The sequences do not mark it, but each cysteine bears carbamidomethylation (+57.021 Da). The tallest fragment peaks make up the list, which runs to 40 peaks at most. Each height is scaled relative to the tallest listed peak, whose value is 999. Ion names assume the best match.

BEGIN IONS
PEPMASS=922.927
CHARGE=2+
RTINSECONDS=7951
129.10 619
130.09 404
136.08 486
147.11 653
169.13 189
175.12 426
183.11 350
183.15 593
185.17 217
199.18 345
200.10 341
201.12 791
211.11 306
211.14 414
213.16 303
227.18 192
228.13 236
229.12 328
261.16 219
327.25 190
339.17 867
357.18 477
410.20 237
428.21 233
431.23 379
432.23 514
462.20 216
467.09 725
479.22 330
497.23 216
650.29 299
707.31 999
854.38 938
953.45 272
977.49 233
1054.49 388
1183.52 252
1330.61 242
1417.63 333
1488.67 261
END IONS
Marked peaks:
y1-H2O+ 129.10
y1-NH3+ 130.09
y1+ 147.11
int. QA 200.10
a2+ 201.12
b2-H2O+ 211.11
int. VQ 228.13
b2+ 229.12
y2+ 261.16
b3-H2O+ 339.17
b3+ 357.18
b4-H2O+ 410.20
b4+ 428.21
y3-NH3+ 462.20
y3+ 479.22
b5-H2O+ 497.23
y5+ 650.29
y6+ 707.31
y7+ 854.38
y8+ 953.45
y9+ 1054.49
y10+ 1183.52
y11+ 1330.61
y12+ 1417.63
y13+ 1488.67
First choice: EVQASFETVFGGNW(diox)NK
Conf.: probable
Modified residues: dioxidation on W14 | Theoretical neutral mass: 1843.8377 Da | Cleavages seen: 13 of 15 | Order not shown by the fragments: E1-V2, G12-N13

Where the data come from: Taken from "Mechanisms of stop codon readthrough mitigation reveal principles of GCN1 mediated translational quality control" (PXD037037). Species listed for the study: Caenorhabditis elegans and Homo sapiens. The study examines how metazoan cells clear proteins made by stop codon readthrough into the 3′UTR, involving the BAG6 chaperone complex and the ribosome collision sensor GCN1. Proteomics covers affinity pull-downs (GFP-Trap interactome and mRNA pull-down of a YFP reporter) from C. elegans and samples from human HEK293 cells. Protease: trypsin. The peptide ions were fragmented by HCD; the mass spectrometer was Q Exactive HF.